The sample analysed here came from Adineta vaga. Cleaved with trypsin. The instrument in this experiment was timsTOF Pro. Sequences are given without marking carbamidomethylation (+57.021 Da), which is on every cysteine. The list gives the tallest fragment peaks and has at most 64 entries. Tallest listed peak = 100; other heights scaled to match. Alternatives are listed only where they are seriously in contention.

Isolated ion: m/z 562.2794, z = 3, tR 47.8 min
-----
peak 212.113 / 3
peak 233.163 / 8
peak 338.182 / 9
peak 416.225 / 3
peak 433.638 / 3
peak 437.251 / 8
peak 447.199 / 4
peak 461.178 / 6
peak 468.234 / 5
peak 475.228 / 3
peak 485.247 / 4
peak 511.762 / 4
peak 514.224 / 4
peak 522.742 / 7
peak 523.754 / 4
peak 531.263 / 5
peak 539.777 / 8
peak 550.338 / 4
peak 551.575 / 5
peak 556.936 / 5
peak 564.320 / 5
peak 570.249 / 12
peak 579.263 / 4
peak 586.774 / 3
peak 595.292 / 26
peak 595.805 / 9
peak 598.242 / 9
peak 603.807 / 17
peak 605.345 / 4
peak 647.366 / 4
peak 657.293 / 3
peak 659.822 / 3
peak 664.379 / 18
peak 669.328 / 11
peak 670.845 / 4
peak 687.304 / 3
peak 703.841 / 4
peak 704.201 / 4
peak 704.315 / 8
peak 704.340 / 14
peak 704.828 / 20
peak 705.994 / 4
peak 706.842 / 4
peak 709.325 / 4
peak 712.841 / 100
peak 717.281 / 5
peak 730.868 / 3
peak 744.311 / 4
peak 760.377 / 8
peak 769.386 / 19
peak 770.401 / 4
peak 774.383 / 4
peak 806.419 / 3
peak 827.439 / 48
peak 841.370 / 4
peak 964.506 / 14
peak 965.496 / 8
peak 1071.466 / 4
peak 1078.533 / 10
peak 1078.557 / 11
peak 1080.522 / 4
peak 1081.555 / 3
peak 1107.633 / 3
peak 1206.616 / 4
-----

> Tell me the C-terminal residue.
R (arginine).

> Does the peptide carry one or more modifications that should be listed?
No, none.

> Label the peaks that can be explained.
233.16 = a_2, 338.18 = y_2, 437.25 = y_3, 531.26 = y_8-NH3^2, 539.78 = y_8^2, 550.34 = y_4, 595.29 = y_9-NH3^2, 603.81 = y_9^2, 664.38 = y_5, 669.33 = y_10^2, 703.84 = y_11-H2O^2, 704.32 = b_6-NH3, 704.34 = y_11-NH3^2, 712.84 = y_11^2, 760.38 = y_12-H2O^2, 769.39 = y_12^2, 827.44 = y_6, 841.37 = b_7-NH3, 964.51 = y_7, 1078.53 = y_8, 1206.62 = y_9

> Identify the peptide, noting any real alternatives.
* FISMQNHYNLVYR	0.99

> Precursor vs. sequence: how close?
A theoretical m/z of 562.2803 puts the error at -1.6 ppm.

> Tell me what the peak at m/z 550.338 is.
m/z 550.338, ion y_4, the last 4 residues (LVYR), charge 1+.

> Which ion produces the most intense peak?
For m/z 712.841, the assignment is y_11^2: the last 11 residues (SMQNHYNLVYR), charge 2+.